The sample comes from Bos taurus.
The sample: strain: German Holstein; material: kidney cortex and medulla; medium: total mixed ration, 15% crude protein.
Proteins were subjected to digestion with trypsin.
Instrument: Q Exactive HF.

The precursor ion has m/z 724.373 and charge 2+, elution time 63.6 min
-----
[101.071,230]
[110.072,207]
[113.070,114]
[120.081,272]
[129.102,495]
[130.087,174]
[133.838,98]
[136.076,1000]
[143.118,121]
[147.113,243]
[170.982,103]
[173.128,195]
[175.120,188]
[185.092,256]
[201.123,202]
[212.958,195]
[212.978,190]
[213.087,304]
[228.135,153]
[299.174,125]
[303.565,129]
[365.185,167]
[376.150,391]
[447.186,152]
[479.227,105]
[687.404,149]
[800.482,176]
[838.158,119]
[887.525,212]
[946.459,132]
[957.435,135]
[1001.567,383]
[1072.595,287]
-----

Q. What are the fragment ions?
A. 101.071 immonium Q, 129.102 y1-H2O, 130.087 y1-NH3, 136.076 immonium Y, 147.113 y1, 173.128 int. SL-CO, 185.092 a2, 201.123 int. SL, 213.087 b2, 299.174 int. LGQ, 376.150 b3, 447.186 b4, 687.404 y6, 800.482 y7, 887.525 y8, 1001.567 y9, 1072.595 y10

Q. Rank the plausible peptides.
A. DPYANSLGQLIEK
Confidence in the match: very high, 99%
Other possibilities: none

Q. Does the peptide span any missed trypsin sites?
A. Zero missed sites.

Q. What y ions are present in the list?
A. y1, y6, y7, y8, y9 and y10.

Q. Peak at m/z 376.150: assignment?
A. The identity of the m/z 376.150 peak is b3: the first 3 residues (DPY), charge 1+.

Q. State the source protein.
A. Target of myb1 like 1 membrane trafficking protein (TOM1L1, F1MY58), residues 149 to 161.